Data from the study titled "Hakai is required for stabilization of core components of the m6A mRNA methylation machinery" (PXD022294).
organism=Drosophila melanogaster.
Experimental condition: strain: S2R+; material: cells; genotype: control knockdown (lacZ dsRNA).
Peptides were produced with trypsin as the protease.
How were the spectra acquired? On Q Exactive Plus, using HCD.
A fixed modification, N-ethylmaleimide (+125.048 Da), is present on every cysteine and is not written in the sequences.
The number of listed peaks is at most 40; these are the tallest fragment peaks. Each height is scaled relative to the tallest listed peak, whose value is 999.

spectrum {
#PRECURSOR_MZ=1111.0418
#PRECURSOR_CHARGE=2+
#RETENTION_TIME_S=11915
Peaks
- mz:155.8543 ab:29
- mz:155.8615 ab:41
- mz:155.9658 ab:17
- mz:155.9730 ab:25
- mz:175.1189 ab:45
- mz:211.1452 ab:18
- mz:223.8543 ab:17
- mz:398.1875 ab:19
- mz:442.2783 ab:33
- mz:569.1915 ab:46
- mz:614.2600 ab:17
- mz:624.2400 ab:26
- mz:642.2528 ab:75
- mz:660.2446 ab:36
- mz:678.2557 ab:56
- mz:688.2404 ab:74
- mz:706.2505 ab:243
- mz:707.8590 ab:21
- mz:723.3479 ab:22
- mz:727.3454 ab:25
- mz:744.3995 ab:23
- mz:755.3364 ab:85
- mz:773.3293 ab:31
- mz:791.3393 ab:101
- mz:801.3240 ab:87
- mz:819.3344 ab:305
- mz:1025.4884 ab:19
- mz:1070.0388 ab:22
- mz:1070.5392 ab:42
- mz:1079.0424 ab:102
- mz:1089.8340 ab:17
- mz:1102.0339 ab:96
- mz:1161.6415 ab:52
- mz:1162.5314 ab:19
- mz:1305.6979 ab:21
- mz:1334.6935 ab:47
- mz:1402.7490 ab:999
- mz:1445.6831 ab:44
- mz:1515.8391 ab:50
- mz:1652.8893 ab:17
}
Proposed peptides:
1) (ac)-YSEM(ox)HIPGSPFQFTVGPLR [40%]
Measured neutral mass: 2220.069 Da
Labelled peaks: y(1) at 175.1189 | int(IP) at 211.1452 | int(M(ox)HI) at 398.1875 | y(4) at 442.2783 | b(4) at 569.1915 | b(5)-CH4SO at 642.2528 | a(5) at 678.2557 | b(5)-H2O at 688.2404 | b(5) at 706.2505 | b(6)-CH4SO at 755.3364 | a(6) at 791.3393 | b(6)-H2O at 801.3240 | b(6) at 819.3344 | precursor-CH4SO 2+ at 1079.0424 | precursor-H2O 2+ at 1102.0339 | y(10) at 1161.6415 | y(12) at 1305.6979 | y(13) at 1402.7490 | y(14) at 1515.8391 | y(15) at 1652.8893